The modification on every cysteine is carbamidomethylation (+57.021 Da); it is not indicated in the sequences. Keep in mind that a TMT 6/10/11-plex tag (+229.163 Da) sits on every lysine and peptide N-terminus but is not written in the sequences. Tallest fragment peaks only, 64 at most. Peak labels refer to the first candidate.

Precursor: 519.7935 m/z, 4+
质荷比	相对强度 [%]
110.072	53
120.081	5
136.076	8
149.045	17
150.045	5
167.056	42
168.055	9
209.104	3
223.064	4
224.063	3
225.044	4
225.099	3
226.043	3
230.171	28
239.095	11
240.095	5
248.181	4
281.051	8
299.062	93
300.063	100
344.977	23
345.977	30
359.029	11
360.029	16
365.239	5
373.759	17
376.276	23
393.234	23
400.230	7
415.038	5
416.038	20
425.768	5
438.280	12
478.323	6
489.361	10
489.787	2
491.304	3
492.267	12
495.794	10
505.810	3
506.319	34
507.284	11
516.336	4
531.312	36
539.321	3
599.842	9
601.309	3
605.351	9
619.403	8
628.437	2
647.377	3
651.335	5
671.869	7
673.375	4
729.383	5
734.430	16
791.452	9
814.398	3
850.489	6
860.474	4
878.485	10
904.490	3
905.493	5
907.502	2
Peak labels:
376.276	y1+ +K
489.361	y2+ +L
373.759	y4++ +TR
438.280	y5++ +E
495.794	y6++ +N[Deamidated]
531.312	y7++ +A
599.842	y8++ +H
400.230	y8+++
671.869	y10++ +GS
729.383	y11++ +N[Deamidated]
393.234	b1+ +Y
506.319	b2+ +I
619.403	b3+ +I
734.430	b4+ +N[Deamidated]
791.452	b5+ +G
878.485	b6+ +S
601.309	b9++ +HAN[Deamidated]
628.437	y3-NH3+
860.474	b6-H2O+
365.239	a1+
478.323	a2+
850.489	a6+
110.072	imm H
136.076	imm Y
230.171	whole tag
Sequences that fit:
1. YIIN[Deamidated]GSHAN[Deamidated]ETRLK	very high, 99%
Theoretical neutral mass: 2075.1417 Da | Error: +1.5 ppm | Cleavages seen: 12 of 13 | Source protein: Embigin (Emb, P21995) | Organism: Mus musculus | Measured neutral mass: 2075.145 Da | Order taken from the database: T11-R12

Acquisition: The biological source of the sample is Mus musculus. Sample conditions: strain: C57BL/6J; material: pancreatic islets.